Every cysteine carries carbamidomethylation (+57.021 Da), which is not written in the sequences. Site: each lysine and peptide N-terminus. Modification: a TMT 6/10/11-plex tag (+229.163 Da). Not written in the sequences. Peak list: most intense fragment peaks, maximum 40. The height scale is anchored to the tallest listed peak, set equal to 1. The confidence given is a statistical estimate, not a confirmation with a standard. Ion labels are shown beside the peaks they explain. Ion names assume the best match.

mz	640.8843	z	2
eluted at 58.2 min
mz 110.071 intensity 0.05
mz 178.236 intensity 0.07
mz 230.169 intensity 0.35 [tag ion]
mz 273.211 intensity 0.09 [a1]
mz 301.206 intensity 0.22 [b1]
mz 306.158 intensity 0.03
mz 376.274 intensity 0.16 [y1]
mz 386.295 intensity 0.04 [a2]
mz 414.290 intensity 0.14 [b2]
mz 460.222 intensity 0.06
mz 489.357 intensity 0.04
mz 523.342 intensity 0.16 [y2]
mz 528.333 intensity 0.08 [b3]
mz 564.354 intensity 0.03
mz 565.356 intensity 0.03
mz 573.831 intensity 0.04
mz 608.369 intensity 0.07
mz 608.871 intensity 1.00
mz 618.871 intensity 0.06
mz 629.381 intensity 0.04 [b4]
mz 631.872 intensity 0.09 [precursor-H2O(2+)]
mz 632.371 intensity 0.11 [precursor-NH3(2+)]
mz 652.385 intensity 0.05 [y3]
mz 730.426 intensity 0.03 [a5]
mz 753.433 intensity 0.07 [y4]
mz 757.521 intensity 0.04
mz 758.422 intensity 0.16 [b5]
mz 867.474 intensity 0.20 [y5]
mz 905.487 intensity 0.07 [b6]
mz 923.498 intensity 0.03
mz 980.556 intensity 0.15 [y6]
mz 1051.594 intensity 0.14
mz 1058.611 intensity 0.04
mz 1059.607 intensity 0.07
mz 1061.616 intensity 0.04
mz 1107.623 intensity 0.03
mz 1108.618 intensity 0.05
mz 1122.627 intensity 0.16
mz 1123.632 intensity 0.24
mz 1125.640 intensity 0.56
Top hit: AINTEFK
Assignment confidence: 99%
Other possibilities: n/a
Modified residues: only the fixed ones
Chemical formula: C53[13C]8H99N11[15N]2O16
Monoisotopic mass: 1279.7542 Da
Mass error: -0.1 ppm
Matched intensity: 44%
Cleavages seen: 6 of 6
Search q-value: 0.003
Observed mass: 1279.754 Da
Termini: one end was not made by the enzyme

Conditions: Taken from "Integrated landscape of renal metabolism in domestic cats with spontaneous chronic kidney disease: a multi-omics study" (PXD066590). This one is from Felis catus. Recorded for this sample: material: kidney cortex. Proteins were digested with trypsin. Instrument of acquisition: Orbitrap Fusion Lumos.